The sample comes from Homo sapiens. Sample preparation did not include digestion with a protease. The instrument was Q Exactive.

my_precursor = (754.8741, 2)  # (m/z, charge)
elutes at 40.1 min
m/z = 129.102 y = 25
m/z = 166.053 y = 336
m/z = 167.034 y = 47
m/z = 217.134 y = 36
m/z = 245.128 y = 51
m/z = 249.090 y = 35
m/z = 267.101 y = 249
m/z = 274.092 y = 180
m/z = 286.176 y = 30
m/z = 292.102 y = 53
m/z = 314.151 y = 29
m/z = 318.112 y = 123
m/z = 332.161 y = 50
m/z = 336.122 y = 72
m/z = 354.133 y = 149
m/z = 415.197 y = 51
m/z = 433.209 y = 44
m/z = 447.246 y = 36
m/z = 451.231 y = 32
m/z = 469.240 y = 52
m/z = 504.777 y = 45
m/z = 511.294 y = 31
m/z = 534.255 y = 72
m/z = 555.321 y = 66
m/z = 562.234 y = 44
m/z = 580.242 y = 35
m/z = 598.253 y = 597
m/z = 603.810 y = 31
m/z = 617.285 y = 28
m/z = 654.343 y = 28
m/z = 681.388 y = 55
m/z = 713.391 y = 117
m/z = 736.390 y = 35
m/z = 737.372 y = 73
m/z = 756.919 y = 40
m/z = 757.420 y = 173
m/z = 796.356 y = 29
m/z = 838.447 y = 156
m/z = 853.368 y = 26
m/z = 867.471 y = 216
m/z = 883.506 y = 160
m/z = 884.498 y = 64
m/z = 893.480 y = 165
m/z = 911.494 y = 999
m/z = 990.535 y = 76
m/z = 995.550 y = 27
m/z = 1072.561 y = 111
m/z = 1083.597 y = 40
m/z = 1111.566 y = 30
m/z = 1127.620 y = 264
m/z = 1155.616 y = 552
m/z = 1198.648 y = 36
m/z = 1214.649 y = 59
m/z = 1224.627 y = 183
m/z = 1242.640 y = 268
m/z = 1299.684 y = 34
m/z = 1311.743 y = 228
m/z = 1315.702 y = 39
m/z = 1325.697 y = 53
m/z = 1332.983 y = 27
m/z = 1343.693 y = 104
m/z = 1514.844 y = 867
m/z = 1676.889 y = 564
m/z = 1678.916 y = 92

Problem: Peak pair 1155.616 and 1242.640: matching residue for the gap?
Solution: Between the peaks lies a gap of 87.024, matching serine (S), for which the residue mass is 87.032.

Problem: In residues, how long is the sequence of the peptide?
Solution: Length: 14 residues.

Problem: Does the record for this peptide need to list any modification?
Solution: Reportable modification: yes; oxidation on M14.

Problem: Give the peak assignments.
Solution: y1 166.053; y2 267.101; y3 354.133; y5 598.253; y7 796.356; y8 853.368; b5 555.321; b7 713.391; b9 911.494; b10²⁺ 504.777; b11 1155.616; b12 1242.640; b13 1343.693; y2-H2O 249.090; y3-H2O 336.122; y5-CH4SO 534.255; y5-H2O 580.242; b9-H2O 893.480; b9-H2O²⁺ 447.246; b10-H2O 990.535; b12-H2O 1224.627; a11 1127.620; a12 1214.649; a13 1315.702; internal PF-CO 217.134; internal PF 245.128; internal PFS-H2O 314.151; internal PFS 332.161; internal TPFS 433.209

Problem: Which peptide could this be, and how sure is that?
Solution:
1. TPRVTTGPTPFSTM(ox), probability 99%

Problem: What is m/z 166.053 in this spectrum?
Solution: m/z 166.053 is labelled y1, which refers to the last residue (M), charge 1+.

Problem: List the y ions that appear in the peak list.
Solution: y1, y2, y3, y5, y7 and y8.

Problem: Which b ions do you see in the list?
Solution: b5, b7, b9, b10, b11, b12 and b13.

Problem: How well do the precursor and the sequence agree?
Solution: Against the calculated m/z of 754.8743, the error is -0.3 ppm.